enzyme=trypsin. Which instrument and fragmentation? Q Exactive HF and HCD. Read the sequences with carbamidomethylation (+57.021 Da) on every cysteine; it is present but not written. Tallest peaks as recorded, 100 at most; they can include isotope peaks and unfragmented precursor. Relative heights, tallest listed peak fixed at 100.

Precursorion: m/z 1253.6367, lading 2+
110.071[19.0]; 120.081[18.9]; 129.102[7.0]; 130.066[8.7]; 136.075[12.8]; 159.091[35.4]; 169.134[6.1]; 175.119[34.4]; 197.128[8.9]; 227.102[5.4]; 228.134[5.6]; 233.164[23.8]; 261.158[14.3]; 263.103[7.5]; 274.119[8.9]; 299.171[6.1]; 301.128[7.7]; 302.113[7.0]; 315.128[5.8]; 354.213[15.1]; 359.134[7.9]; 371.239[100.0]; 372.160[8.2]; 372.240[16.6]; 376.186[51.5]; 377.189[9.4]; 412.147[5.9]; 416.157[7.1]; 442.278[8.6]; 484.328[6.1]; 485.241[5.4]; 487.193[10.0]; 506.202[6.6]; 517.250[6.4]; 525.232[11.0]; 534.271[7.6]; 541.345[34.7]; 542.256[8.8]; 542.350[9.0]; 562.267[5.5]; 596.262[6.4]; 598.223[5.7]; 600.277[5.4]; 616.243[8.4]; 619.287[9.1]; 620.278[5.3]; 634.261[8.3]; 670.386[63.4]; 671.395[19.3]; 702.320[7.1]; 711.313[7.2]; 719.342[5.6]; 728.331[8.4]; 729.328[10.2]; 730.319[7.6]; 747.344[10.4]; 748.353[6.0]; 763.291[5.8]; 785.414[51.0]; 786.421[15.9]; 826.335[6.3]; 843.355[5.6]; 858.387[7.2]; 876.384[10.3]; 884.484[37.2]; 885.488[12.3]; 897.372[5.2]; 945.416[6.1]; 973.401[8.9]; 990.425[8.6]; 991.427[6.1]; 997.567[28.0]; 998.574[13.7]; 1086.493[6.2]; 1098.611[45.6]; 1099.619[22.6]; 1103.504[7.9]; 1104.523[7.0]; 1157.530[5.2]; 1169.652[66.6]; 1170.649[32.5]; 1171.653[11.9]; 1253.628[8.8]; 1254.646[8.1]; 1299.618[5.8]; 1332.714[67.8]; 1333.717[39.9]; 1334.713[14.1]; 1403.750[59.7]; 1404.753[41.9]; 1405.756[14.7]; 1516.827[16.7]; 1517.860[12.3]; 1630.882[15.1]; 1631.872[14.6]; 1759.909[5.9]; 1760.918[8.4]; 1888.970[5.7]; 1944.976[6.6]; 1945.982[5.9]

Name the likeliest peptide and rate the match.
LFDWGGAENLAYATLVDEGIPVR 0.99

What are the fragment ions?
175.119 -> y1; 371.239 -> y3; 484.328 -> y4; 541.345 -> y5; 670.386 -> y6; 785.414 -> y7; 884.484 -> y8; 997.567 -> y9; 1098.611 -> y10; 1169.652 -> y11; 1332.714 -> y12; 1403.750 -> y13; 1516.827 -> y14; 1630.882 -> y15; 1759.909 -> y16; 1944.976 -> y19; 261.158 -> b2; 376.186 -> b3; 562.267 -> b4; 619.287 -> b5; 747.344 -> b7; 876.384 -> b8; 990.425 -> b9; 1103.504 -> b10; 354.213 -> y3-NH3; 729.328 -> b7-H2O; 858.387 -> b8-H2O; 973.401 -> b9-NH3; 1086.493 -> b10-NH3; 1157.530 -> b11-NH3; 233.164 -> a2; 534.271 -> a4; 1253.628 -> precursor 2+; 169.134 -> internal PV-CO; 197.128 -> internal PV; 228.134 -> internal NL; 263.103 -> internal FD; 274.119 -> internal DW-CO; 299.171 -> internal NLA; 301.128 -> internal WGG; 302.113 -> internal DW; 315.128 -> internal AEN; 359.134 -> internal DWG; 416.157 -> internal DWGG; 506.202 -> internal FDWG; 120.081 -> imm F; 136.075 -> imm Y; 159.091 -> imm W; 372.240 -> y3 isotope; 377.189 -> b3 isotope; 542.350 -> y5 isotope; 671.395 -> y6 isotope; 748.353 -> b7 isotope; 786.421 -> y7 isotope; 885.488 -> y8 isotope; 991.427 -> b9 isotope; 998.574 -> y9 isotope; 1099.619 -> y10 isotope; 1170.649 -> y11 isotope; 1171.653 -> y11 2nd isotope; 1333.717 -> y12 isotope; 1334.713 -> y12 2nd isotope; 1404.753 -> y13 isotope; 1405.756 -> y13 2nd isotope; 1631.872 -> y15 isotope; 1760.918 -> y16 isotope; 1945.982 -> y19 isotope

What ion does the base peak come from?
That peak, m/z 371.239, is y3: the last 3 residues (PVR), charge 1+.

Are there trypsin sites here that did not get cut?
None were missed.

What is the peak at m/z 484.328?
The peak at m/z 484.328 is assigned to y4, which represents the last 4 residues (IPVR), charge 1+.